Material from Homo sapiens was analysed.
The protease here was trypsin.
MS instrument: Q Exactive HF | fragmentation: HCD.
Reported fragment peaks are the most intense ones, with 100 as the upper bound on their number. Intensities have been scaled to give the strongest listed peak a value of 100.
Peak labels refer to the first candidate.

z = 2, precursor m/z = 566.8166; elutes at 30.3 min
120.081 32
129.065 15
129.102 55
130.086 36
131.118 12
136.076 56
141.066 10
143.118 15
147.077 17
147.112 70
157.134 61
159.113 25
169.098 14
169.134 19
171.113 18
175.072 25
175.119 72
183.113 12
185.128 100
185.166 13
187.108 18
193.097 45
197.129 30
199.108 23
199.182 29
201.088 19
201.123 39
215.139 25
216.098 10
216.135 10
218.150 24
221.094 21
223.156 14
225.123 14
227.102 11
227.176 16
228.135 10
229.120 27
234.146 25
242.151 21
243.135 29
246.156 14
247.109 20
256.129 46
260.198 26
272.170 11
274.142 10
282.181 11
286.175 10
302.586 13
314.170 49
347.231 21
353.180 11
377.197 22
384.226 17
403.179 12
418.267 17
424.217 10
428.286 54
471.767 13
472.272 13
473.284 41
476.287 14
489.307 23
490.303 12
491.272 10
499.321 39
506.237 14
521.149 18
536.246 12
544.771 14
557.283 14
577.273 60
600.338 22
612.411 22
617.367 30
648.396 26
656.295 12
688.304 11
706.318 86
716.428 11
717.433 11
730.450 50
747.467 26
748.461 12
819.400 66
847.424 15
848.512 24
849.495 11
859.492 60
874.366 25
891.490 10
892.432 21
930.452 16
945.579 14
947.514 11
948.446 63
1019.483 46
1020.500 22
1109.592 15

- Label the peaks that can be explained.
  y1 147.112, y8 859.492, y1-H2O 129.102, y7 730.450, b3-H2O 256.129, y1-NH3 130.086, y6 617.367, b2 175.072, y2 234.146, y5 489.307, y6-NH3 600.338, y3 347.231, y4 418.267, a2 147.077, y5-NH3 472.272, b4 403.179, y2-H2O 216.135, b3 274.142

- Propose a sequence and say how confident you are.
  SSVEIQAALSK (0.99)